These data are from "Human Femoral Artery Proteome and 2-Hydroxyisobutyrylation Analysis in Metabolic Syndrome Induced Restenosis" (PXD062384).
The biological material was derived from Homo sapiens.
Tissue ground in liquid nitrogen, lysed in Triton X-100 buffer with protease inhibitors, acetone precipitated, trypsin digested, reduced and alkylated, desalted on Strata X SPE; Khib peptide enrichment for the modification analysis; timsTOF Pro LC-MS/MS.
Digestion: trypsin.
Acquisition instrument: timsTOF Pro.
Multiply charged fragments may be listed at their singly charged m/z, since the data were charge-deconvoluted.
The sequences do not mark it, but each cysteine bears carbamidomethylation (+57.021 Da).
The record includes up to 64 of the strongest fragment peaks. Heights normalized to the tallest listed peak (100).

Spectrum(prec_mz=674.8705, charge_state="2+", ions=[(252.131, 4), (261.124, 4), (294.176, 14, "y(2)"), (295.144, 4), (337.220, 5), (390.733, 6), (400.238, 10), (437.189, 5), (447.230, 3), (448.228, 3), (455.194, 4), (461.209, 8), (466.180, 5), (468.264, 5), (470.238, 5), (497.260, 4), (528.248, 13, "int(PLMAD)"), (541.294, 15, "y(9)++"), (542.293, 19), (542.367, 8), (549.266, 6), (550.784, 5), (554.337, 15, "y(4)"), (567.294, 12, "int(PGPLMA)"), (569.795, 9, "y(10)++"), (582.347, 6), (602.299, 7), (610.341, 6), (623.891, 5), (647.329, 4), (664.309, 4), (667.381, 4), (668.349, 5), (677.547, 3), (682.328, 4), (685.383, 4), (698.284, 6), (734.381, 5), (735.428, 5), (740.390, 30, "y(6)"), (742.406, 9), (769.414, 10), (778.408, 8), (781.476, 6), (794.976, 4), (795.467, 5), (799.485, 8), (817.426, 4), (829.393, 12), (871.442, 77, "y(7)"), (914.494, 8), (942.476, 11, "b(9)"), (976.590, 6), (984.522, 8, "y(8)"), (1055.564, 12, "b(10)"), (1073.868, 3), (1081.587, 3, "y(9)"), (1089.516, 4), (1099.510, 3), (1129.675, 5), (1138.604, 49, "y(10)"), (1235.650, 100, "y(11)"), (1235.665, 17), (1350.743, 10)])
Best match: IPGPLMADFIFK
Estimated probability: 0.99
Matched intensity: 55%
Bond coverage: 9 of 11
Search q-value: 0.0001
Species: Homo sapiens
Residues the ladder does not order: A7-D8, F11-K12